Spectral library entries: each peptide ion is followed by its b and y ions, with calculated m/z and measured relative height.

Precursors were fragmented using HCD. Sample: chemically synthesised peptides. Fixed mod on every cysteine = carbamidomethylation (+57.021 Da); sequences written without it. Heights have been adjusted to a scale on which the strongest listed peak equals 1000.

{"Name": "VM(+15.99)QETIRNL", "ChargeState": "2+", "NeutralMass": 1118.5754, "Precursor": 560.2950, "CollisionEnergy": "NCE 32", "ms2": [[132.102,10,"y1+"],[246.145,20,"y2+"],[247.111,170,"b2+"],[375.170,40,"b3+"],[402.246,120,"y3+"],[494.748,10,"b8++"],[504.212,10,"b4+"],[510.761,60,"y8++"],[515.330,90,"y4+"],[616.378,280,"y5+"],[745.420,340,"y6+"],[873.479,1000,"y7+"],[1020.514,70,"y8+"]]}

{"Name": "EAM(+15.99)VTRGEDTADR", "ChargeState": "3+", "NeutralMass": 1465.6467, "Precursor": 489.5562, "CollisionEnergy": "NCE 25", "ms2": [[175.119,50,"y1+"],[201.087,30,"b2+"],[231.619,20,"y4++"],[290.146,20,"y2+"],[348.122,20,"b3+"],[361.183,70,"y3+"],[460.215,190,"y8++"],[510.739,1000,"y9++"],[560.273,820,"y10++"],[577.258,130,"y5+"],[633.791,280,"y11++"],[669.309,30,"y12++"],[763.322,40,"y7+"]]}

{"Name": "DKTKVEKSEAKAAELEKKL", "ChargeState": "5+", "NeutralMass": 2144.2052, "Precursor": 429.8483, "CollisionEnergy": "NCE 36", "ms2": [[132.102,970,"y1+"],[173.092,280,"b3++"],[194.650,40,"y3++"],[237.140,70,"b4++"],[244.129,490,"b2+"],[260.197,1000,"y2+"],[286.674,70,"b5++"],[315.713,370,"y5++"],[343.882,50,"y9+++"],[345.177,300,"b3+"],[351.195,100,"b6++"],[367.561,280,"y10+++"],[380.234,90,"y6++"],[388.292,670,"y3+"],[415.243,120,"b7++"],[415.566,140,"b11+++"],[415.753,280,"y7++"],[439.245,170,"b12+++"],[439.586,170,"y12+++"],[451.271,770,"y8++"],[462.924,110,"b13+++"],[473.272,240,"b4+"],[482.284,230,"y13+++"],[505.939,180,"b14+++"],[515.319,170,"y9++"],[517.334,440,"y4+"],[523.280,230,"b9++"],[525.298,200,"y14+++"],[550.837,120,"y10++"],[558.321,340,"y15+++"],[558.798,160,"b10++"],[615.359,80,"y11++"],[630.419,170,"y5+"],[658.875,240,"y12++"],[701.383,150,"b6+"],[758.404,100,"b14++"],[759.461,110,"y6+"],[901.535,90,"y8+"]]}